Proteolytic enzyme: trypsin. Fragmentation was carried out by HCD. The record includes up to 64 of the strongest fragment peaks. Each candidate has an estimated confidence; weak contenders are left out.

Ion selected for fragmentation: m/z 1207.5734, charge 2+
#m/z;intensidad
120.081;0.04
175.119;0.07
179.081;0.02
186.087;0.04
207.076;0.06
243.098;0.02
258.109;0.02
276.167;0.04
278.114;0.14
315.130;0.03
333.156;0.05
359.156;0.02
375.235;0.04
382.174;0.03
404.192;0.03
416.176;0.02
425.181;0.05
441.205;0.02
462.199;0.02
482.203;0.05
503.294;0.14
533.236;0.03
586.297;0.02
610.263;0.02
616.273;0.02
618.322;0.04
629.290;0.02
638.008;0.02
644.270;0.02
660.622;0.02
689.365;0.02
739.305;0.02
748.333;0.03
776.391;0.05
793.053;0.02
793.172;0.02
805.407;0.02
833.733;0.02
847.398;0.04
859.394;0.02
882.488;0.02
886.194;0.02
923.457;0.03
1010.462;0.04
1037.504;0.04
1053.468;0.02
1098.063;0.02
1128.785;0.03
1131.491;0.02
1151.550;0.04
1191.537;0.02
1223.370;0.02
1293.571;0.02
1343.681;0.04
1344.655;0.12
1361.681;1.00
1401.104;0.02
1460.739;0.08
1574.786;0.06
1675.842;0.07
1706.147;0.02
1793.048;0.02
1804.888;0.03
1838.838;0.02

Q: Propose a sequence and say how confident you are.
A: (carb)-YAFGQETNVPLNNFSADQVTR - 0.99

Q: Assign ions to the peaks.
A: y12 1361.681, y4 503.294, b2 278.114, y12-NH3 1344.655, y13 1460.739, y1 175.119, y15 1675.842, y14 1574.786, b1 207.076, int(FGQ) 333.156, b4 482.203, b3 425.181, y7 776.391, y10 1151.550, y3 375.235, immonium F 120.081, y5 618.322, y9 1037.504, y2 276.167, int(GQ) 186.087, y12-H2O 1343.681, int(GQE) 315.130, y8 923.457, y16 1804.888, int(AFGQ) 404.192, int(FGQE) 462.199, int(GQET) 416.176, int(QE) 258.109, b6 739.305, a1 179.081, b9 1053.468, int(QET) 359.156, b5 610.263, y6 689.365, int(PLNNF) 586.297

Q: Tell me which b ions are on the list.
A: b1, b2, b3, b4, b5, b6 and b9.

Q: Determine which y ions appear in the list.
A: y1, y2, y3, y4, y5, y6, y7, y8, y9, y10, y12, y13, y14, y15 and y16.

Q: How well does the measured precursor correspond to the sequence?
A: Calculated m/z 1207.5722 implies an error of +1.0 ppm.

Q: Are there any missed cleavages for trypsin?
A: No site was missed.